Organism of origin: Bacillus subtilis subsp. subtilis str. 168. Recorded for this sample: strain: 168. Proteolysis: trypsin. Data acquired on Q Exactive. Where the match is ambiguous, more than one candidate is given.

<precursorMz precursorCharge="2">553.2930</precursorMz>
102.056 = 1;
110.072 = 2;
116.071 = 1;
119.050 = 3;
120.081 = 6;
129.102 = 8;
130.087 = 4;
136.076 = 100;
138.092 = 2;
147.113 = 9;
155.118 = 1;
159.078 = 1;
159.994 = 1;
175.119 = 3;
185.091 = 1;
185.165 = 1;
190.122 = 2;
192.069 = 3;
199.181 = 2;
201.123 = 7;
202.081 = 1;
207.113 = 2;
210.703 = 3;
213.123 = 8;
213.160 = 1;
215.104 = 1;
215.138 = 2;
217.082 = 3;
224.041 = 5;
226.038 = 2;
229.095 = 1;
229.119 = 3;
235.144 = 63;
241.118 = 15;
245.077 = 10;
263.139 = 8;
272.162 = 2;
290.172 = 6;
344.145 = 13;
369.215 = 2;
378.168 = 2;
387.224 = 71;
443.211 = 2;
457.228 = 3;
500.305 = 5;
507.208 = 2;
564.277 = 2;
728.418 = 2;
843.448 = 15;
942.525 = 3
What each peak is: 136.08 -> Y immonium, 387.22 -> y3, 235.14 -> a2, 843.45 -> y7, 241.12 -> int(PE(me)), 344.15 -> int(VDE), 245.08 -> int(DE), 147.11 -> y1, 129.10 -> y1-H2O, 213.12 -> int(PE(me)-CO), 263.14 -> b2, 201.12 -> int(EV-CO), 290.17 -> y2, 500.31 -> y4, 130.09 -> y1-NH3, 942.53 -> y8, 217.08 -> int(DE-CO), 229.12 -> int(EV), 457.23 -> int(DEVI), 272.16 -> y2-H2O, 378.17 -> b3, 369.22 -> y3-H2O, 728.42 -> y6, 443.21 -> int(VDEV), 507.21 -> b4, 213.16 -> int(VI), 185.17 -> int(VI-CO), 102.06 -> E immonium, 215.10 -> int(VD)
Candidates:
1. YVDEVIPE(me)K: 90%
Formula: C51H80N10O17
Precursor error: +1.0 ppm
Bonds covered: 8 of 8
Source protein: Glycerol-3-phosphate cytidylyltransferase (tagD, P27623)
Location: 64-72
Organism: Bacillus subtilis
Order taken from the database: none